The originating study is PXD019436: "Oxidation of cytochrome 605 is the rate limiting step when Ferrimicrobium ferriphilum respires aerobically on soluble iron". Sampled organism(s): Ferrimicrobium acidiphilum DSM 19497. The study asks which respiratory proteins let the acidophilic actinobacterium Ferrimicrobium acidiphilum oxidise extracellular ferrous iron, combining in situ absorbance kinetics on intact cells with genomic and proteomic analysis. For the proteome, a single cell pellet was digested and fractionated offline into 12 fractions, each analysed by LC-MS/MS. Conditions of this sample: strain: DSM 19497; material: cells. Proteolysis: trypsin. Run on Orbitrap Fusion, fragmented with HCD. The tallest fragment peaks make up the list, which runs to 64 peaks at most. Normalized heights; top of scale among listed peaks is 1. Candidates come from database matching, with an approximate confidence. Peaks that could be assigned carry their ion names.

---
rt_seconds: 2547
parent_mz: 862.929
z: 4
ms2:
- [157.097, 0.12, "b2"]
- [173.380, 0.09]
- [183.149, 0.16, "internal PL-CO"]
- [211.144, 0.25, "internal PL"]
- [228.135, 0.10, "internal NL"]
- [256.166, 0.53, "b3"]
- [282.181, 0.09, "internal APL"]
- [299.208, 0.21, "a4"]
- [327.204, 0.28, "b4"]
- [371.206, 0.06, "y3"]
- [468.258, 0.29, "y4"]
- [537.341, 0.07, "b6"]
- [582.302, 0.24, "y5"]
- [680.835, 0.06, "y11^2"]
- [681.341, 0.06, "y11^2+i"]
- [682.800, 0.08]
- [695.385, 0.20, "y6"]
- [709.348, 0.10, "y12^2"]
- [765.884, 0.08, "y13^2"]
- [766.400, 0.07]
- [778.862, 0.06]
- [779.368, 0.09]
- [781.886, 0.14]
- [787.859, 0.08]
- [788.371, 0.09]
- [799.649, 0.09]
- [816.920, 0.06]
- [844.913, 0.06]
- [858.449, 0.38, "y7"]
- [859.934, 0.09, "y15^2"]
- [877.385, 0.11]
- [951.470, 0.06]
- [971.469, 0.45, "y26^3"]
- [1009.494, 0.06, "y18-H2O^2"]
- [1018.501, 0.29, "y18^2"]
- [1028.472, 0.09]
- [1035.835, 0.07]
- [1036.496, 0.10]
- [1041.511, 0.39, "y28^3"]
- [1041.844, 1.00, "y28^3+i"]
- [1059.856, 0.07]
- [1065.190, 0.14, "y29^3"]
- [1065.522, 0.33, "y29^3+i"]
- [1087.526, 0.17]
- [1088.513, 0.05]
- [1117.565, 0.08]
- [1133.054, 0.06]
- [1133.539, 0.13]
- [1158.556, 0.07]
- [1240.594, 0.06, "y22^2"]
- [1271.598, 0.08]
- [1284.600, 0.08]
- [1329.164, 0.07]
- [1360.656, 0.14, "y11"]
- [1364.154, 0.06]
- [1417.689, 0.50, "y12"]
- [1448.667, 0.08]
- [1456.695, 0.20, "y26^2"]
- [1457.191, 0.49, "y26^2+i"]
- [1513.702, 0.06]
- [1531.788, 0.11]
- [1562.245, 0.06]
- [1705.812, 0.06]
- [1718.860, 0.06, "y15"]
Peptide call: VGVAPLPTFSGHSYPGYSTIGGW[Dioxidation]NLYINPHSK, long shot, 25%
Precursor neutral mass: 3447.687 Da